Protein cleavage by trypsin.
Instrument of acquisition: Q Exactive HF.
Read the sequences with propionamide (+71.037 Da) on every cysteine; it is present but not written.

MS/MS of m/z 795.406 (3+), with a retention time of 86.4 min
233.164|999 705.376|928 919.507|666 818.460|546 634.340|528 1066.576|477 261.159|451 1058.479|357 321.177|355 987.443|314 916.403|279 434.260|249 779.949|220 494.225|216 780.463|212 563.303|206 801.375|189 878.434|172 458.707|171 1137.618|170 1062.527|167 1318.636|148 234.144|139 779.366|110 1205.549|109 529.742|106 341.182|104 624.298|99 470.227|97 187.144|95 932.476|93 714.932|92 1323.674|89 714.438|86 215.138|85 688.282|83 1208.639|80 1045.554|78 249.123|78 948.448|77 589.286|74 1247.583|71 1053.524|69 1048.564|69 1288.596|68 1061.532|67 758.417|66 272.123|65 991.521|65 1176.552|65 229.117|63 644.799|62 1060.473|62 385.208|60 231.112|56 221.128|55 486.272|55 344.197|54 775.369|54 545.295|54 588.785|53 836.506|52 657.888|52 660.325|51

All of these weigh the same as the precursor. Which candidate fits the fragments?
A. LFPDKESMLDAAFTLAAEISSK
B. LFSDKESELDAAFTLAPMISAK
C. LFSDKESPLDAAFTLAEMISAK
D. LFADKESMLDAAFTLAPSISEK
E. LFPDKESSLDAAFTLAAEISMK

Option A, LFPDKESMLDAAFTLAAEISSK.

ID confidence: secure
Fragment matches:
233.164  a2+
705.376  y7+
919.507  y9+
818.460  y8+
634.340  y6+
1066.576  y10+
261.159  b2+
321.177  y3+
434.260  y4+
563.303  y5+
1137.618  y11+
1062.527  y20++
1318.636  b12+
234.144  y2+
341.182  internal PDK
624.298  b11++
470.227  internal PDKE
187.144  internal TL-CO
1323.674  y13+
215.138  internal TL
1208.639  y12+
249.123  internal FT
948.448  b8+
589.286  b10++ M+1
1053.524  y20-H2O++
1048.564  y10-H2O+
1061.532  b9+
272.123  internal AAE
1176.552  b10+
229.117  internal LD
385.208  internal LAAE
231.112  internal FT-H2O
221.128  internal FT-CO
775.369  b14-NH3++
545.295  y5-H2O+
588.785  b10++